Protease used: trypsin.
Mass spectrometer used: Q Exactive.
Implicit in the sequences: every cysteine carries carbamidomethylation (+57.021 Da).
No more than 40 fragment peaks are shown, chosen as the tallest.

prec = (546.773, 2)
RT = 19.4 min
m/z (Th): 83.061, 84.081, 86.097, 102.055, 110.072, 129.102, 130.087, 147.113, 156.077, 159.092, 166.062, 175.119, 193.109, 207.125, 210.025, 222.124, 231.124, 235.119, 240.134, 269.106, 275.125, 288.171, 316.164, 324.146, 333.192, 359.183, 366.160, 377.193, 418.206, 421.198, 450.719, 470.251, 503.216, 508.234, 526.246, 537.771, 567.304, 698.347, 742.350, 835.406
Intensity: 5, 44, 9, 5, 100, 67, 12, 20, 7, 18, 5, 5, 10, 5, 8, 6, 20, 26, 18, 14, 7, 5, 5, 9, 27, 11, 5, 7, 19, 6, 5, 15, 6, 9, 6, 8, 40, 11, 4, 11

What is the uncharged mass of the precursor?
1091.531 Da, which is the difference m/z − 1.00728 multiplied by 2.

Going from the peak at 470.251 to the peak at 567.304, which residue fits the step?
gap=97.053; residue=proline (P); residue mass=97.053

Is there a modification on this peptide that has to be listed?
No, there is none to report.

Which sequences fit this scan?
EKHMPHWK 99%

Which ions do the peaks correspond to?
84.081 (K-17 immonium), 102.055 (a1), 110.072 (H immonium), 129.102 (y1-18), 130.087 (y1-17), 147.113 (y1), 159.092 (W immonium), 207.125 (internal PH-28), 235.119 (internal PH), 240.134 (b2-18), 269.106 (internal HM), 316.164 (y2-17), 324.146 (internal HW), 333.192 (y2), 366.160 (internal HMP), 377.193 (b3-18), 418.206 (y6(2+)), 421.198 (internal PHW), 470.251 (y3), 503.216 (internal HMPH), 508.234 (b4-18), 526.246 (b4), 537.771 (p-18(2+)), 567.304 (y4), 698.347 (y5), 742.350 (b6-18), 835.406 (y6)

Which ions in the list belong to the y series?
y1, y2, y3, y4, y5 and y6.